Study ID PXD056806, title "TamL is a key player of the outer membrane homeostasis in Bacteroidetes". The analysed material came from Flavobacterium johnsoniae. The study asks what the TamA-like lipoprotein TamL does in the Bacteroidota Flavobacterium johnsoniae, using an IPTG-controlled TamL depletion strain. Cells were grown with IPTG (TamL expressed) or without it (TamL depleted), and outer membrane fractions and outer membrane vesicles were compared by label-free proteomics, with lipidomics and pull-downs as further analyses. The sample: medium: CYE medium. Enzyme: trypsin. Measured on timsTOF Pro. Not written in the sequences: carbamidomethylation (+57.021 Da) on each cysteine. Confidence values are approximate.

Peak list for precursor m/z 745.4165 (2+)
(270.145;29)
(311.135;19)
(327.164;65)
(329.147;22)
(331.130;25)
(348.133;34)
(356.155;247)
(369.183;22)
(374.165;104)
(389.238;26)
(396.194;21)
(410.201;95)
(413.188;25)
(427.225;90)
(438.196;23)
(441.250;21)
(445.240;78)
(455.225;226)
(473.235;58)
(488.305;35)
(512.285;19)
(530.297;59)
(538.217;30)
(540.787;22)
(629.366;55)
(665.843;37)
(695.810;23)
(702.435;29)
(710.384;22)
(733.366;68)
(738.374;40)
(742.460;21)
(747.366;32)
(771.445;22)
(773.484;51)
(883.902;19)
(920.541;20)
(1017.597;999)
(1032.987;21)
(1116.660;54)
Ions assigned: b4-H2O 356.155, b4 374.165, y3 389.238, a5 445.240, b5-H2O 455.225, b5 473.235, y4 488.305, internal PFATI 530.297, internal PFATIV 629.366, y6 702.435, y8 920.541, y9 1017.597, y10 1116.660
Top candidate: SGQTVPFATIVIEK
Estimated confidence: 0.99
Elemental formula: C68H112N16O21 | Error: -0.2 ppm | From protein: Outer membrane receptor proteins, mostly Fe transport (SAMN05444388_10725, A0A1M5QGR1) | Residues: 37-50 | Protein's organism: Flavobacterium johnsoniae | Precursor neutral mass: 1488.818 Da